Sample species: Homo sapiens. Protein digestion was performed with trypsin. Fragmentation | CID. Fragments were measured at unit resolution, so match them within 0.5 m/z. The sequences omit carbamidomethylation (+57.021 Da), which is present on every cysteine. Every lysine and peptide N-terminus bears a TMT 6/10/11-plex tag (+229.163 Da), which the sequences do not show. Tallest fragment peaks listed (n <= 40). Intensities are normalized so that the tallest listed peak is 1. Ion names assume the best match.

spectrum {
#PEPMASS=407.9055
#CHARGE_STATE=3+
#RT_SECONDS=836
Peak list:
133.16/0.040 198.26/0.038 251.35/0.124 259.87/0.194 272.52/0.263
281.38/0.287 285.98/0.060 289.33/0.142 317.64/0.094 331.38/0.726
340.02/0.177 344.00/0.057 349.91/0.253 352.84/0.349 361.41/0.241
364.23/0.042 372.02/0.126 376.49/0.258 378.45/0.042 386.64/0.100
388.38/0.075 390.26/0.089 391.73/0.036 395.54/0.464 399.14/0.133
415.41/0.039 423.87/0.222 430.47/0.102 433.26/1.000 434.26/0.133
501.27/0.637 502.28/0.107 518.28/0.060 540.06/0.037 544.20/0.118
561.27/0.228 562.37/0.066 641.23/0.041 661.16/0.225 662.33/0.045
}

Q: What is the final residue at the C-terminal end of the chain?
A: K (lysine).

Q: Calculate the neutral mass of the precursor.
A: 1220.695 Da. Working: subtract the proton mass 1.00728 from the m/z, then multiply by 3.

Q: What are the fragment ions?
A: 376.49 = y1 +K, 433.26 = y2 +G, 561.27 = y3 +Q, 281.38 = y3(2+), 361.41 = y4(2+) +C, 501.27 = b3 +SLA, 661.16 = b4 +C, 331.38 = b4(2+), 395.54 = b5(2+) +Q, 423.87 = b6(2+) +G, 434.26 = y2 isotope, 502.28 = b3 isotope, 562.37 = y3 isotope, 662.33 = b4 isotope

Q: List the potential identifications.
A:
1. SLACQGK (99%)

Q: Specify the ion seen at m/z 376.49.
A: The signal at m/z 376.49 corresponds to y1, namely the last residue (K), charge 1+.

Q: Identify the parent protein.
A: Fructose-bisphosphate aldolase A (ALDOA, P04075), residues 336 to 342.